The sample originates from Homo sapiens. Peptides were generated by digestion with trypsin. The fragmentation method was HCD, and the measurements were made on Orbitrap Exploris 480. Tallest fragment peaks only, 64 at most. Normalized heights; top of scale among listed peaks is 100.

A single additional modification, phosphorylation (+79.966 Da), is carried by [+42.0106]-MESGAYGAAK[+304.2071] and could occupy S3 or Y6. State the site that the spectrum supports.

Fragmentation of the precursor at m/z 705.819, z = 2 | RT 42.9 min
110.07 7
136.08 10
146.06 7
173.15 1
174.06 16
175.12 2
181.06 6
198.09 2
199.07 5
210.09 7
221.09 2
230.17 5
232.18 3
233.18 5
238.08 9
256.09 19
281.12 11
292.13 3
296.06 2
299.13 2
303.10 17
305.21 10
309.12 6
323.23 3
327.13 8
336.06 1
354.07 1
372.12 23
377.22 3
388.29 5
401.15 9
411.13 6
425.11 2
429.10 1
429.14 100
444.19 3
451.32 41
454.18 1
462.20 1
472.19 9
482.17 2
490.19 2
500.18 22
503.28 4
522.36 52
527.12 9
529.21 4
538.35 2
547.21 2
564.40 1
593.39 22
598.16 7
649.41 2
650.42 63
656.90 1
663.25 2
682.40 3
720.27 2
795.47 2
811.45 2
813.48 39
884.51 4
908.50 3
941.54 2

The assignment to S3 agrees with b4 at 527.12, b5 at 598.16 and y5 at 813.48, while the assignment to Y6 does not. Site: S3. Peptide: [+42.0106]-MES[+79.9663]GAYGAAK[+304.2071].

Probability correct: 99%
Fragment ions:
136.08	imm. Y
146.06	a1
174.06	b1
221.09	internal YG
292.13	internal GAY
296.06	internal S[+79.9663]GA
303.10	b2
305.21	tag ion
336.06	internal ES[+79.9663]G-H2O
354.07	internal ES[+79.9663]G
372.12	b3-H3PO4
425.11	internal ES[+79.9663]GA
429.14	b4-H3PO4
451.32	y1
500.18	b5-H3PO4
522.36	y2
527.12	b4
593.39	y3
598.16	b5
650.42	y4
663.25	b6-H3PO4
720.27	b7-H3PO4
813.48	y5
884.51	y6
941.54	y7